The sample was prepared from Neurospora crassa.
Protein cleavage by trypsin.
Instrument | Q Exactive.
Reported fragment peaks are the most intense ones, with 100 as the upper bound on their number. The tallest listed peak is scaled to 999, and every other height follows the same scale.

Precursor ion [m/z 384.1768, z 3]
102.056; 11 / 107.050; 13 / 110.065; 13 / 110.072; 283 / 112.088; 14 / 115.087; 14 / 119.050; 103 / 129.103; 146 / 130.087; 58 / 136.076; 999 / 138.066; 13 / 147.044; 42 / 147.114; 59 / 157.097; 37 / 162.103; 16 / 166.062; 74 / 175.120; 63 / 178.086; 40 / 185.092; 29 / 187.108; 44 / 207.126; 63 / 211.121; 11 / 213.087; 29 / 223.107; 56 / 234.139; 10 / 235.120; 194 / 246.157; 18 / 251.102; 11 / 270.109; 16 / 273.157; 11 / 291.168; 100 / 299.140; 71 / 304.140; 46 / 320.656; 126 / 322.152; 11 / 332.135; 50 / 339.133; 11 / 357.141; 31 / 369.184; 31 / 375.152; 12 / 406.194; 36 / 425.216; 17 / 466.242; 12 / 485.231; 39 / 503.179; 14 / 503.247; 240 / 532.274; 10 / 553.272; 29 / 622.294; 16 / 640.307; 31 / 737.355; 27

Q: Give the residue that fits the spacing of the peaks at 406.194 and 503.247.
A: The peaks are 97.053 apart, matching proline (P) with residue mass 97.053.

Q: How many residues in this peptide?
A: It contains 10 residues.

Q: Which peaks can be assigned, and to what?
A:
| m/z | ion |
|---|---|
| 147.114 | y1 |
| 291.168 | y3 |
| 406.194 | y4 |
| 503.247 | y5 |
| 640.307 | y6 |
| 320.656 | y6^2 |
| 737.355 | y7 |
| 369.184 | y7^2 |
| 129.103 | y1-H2O |
| 130.087 | y1-NH3 |
| 273.157 | y3-H2O |
| 485.231 | y5-H2O |
| 622.294 | y6-H2O |
| 299.140 | a2 |
| 157.097 | int SP-CO |
| 185.092 | int SP |
| 207.126 | int PH-CO |
| 213.087 | int PD |
| 223.107 | int YS-CO |
| 235.120 | int PH |
| 251.102 | int YS |
| 270.109 | int PDG |
| 304.140 | int SPH-H2O |
| 322.152 | int SPH |
| 357.141 | int PDGS |
| 110.072 | imm(H) |
| 136.076 | imm(Y) |

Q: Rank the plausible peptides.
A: YYSPHPDGSK
Confidence in the match: confident
Alternative assignments: none in contention

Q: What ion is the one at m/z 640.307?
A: The peak at m/z 640.307 is assigned to y6, which represents the last 6 residues (HPDGSK), charge 1+.